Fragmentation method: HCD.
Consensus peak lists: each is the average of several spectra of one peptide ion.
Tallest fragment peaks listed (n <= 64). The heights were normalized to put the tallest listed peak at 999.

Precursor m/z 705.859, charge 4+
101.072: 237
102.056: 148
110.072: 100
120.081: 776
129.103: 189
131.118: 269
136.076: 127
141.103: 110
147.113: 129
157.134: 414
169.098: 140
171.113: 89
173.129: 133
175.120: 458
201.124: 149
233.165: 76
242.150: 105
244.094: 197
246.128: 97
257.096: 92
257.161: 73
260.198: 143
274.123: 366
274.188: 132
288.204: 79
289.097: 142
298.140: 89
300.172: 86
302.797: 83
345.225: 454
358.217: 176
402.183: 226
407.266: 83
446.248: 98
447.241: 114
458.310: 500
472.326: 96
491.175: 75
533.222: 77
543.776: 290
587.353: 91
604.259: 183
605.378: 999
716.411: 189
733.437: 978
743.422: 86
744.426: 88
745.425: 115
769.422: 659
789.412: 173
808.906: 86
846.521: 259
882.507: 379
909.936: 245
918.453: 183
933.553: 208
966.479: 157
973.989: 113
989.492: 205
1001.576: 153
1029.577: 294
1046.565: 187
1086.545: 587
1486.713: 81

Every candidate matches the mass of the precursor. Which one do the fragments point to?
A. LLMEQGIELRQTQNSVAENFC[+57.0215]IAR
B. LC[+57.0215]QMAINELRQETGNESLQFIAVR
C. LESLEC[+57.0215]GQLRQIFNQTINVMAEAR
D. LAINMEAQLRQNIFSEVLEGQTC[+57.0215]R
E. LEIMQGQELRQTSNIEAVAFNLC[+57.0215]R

Result: B, LC[+57.0215]QMAINELRQETGNESLQFIAVR. Ion matches (b and y): 2 for A, 13 for B, 2 for C, 1 for D and 1 for E.

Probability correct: 0.99
Interpreted peaks: 605.378 = y5, 733.437 = y6, 120.081 = Imm-F, 458.310 = y4, 175.120 = y1, 345.225 = y3, 274.123 = b2, 846.521 = y7, 101.072 = Imm-Q, 402.183 = b3, 933.553 = y8, 244.094 = internal NE, 716.411 = y6-NH3, 604.259 = b5, 201.124 = internal SL, 102.056 = Imm-E, 289.097 = internal C[+57.0215]Q, 173.129 = internal SL-CO, 274.188 = y2, 242.150 = internal LQ, 246.128 = a2, 171.113 = internal AV, 1486.713 = b12, 533.222 = b4, 491.175 = internal C[+57.0215]QMA, 257.161 = y2-NH3